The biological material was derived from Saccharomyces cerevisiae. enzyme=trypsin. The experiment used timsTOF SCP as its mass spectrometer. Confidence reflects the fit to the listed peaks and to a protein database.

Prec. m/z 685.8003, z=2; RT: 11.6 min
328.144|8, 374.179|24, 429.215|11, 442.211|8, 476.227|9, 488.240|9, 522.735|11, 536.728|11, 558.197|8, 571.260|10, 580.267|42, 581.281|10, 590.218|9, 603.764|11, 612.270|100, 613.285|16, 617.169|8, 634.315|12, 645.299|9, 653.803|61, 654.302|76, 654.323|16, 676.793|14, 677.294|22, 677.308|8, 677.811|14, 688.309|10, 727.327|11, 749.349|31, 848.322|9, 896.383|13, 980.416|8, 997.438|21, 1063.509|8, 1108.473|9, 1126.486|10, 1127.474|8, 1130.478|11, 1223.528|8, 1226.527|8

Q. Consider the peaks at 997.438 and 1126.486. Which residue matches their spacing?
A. The step is 129.048; glutamate (E) has residue mass 129.043 and matches it.

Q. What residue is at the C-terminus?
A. The residue is arginine (R).

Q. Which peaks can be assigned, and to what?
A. 634.315 = y5+ | 749.349 = y6+ +D | 896.383 = y7+ +M(ox) | 997.438 = y8+ +T | 1126.486 = y9+ +E | 1223.528 = y10+ +P | 612.270 = y10++ | 374.179 = b3+ +FPE | 488.240 = y4-NH3+ | 980.416 = y8-NH3+ | 1108.473 = y9-H2O+ | 580.267 = y10-CH4SO++ | 603.764 = y10-NH3++ | 848.322 = b7-H2O+ | 653.803 = precursor-CH4SO++ | 676.793 = precursor-H2O++ | 677.294 = precursor-NH3++ | 590.218 = internal PETM(ox)D | 654.302 = precursor-CH4SO++ M+1

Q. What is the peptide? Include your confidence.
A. FPETM(ox)DETQTR
Assignment confidence: almost certain, 99%

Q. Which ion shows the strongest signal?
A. The ion observed at m/z 612.270 is y10++. It represents the last 10 residues (PETMDETQTR), charge 2+.

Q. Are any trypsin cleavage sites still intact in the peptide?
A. No site was missed.

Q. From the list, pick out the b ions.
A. b3.

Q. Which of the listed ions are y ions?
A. y5, y6, y7, y8, y9 and y10.